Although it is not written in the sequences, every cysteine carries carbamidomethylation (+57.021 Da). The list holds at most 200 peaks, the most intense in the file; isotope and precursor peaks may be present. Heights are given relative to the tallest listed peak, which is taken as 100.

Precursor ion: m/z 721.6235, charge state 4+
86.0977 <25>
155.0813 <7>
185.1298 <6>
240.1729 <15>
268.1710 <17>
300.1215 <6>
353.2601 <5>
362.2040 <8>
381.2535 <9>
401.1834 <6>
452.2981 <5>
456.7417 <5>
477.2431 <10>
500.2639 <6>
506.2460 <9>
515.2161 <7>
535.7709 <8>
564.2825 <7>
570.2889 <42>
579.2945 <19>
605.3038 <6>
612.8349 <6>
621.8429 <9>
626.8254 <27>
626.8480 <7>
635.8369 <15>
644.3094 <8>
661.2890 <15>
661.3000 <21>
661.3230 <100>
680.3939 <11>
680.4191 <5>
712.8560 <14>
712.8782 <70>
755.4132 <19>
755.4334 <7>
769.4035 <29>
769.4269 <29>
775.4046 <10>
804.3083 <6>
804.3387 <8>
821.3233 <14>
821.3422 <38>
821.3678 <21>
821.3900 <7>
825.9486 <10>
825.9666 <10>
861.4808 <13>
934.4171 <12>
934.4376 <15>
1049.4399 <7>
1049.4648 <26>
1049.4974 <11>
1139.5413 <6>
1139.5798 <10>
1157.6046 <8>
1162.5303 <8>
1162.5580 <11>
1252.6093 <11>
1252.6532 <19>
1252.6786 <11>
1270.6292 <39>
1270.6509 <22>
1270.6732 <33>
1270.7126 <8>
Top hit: [-17.0265]-QVASHVGLHSASIPGILALDLCPSDTNK
Certainty: 0.99
Modified residues: cyclisation to pyroglutamate on the N-terminus; Formula: C125H203N35O41S; Monoisotopic mass: 2882.4596 Da; Species: Homo sapiens; Order not shown by the fragments: Q1-H5, G7-L8, P14-G15, P23-D25, T26-K28
Ions assigned:
y(6) 661.32
b(15)(2+) 712.88
b(12)-H2O(2+) 570.29
y(7) 821.34
b(16)(2+) 769.40
b(13)-H2O(2+) 626.83
y(9) 1049.46
immonium L/I 86.10
b(13) 1270.65
b(13)-H2O 1252.65
b(12)(2+) 579.29
y(8) 934.44
b(13)(2+) 635.84
b(18)(2+) 861.48
b(17)(2+) 825.95
b(8) 775.40
b(5) 506.25
int. IPGI 381.25
b(7)-H2O 644.31
b(11)(2+) 535.77
y(10) 1162.53
y(3) 362.20
int. PG 155.08
int. PSD 300.12
b(12)-H2O 1139.54
b(6) 605.30
y(7)-NH3 804.31
int. LA 185.13
b(10)(2+) 500.26
b(9)(2+) 456.74

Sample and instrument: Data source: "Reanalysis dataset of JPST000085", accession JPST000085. The sample analysed here came from Homo sapiens. Sample details: strain: 585A1 induced pluripotent stem cell line; material: cells. Enzyme: trypsin. Tandem mass spectra were obtained on TripleTOF 5600.